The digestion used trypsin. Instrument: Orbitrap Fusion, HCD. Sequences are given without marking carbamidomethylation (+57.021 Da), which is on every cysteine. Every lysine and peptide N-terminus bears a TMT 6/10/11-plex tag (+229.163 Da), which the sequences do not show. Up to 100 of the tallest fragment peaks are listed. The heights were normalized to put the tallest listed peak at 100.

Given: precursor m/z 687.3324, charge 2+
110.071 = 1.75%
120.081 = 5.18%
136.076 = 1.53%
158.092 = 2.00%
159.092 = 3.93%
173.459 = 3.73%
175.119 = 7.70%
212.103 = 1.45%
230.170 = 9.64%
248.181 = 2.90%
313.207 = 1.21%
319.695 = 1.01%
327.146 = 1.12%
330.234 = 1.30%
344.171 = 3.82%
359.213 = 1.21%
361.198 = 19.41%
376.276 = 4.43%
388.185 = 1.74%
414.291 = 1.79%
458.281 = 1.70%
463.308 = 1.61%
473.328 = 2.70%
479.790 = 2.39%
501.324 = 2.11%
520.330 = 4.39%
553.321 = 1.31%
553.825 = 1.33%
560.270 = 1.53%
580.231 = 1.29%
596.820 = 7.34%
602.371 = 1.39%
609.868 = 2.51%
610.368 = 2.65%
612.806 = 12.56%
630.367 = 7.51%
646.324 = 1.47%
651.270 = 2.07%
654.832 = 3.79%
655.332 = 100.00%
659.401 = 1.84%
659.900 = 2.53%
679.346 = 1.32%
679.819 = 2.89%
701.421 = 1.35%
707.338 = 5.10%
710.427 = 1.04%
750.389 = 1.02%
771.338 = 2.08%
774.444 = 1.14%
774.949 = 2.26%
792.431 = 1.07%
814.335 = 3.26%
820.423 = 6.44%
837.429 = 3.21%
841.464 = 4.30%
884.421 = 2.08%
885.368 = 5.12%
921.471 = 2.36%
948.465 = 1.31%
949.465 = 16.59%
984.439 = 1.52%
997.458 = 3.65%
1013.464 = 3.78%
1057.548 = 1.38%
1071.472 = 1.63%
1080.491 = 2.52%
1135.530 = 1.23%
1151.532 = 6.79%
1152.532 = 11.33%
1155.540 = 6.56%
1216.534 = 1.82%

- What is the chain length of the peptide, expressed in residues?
  Residues: 8.

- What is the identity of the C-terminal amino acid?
  R = arginine.

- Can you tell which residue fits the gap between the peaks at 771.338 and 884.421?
  Between the peaks lies a gap of 113.083, matching leucine or isoleucine (L/I), for which the residue mass is 113.084.

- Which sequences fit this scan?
  M[+15.9949]CSFLEWR (high)

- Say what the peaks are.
  175.119 is y1, 361.198 is y2, 750.389 is y5, 837.429 is y6, 997.458 is y7, 771.338 is b4, 884.421 is b5, 1013.464 is b6, 158.092 is y1-17, 344.171 is y2-17, 560.270 is b3-64, 707.338 is b4-64, 820.423 is b5-64, 949.465 is b6-64, 655.332 is precursor-64^2+, 120.081 is Imm-F, 159.092 is Imm-W, 230.170 is cleaved tag

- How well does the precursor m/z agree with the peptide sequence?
  The calculated value is m/z 687.3308, and the resulting error is +2.3 ppm.

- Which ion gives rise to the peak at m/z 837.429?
  The ion y6 gives the peak at m/z 837.429; it corresponds to the last 6 residues (SFLEWR), charge 1+.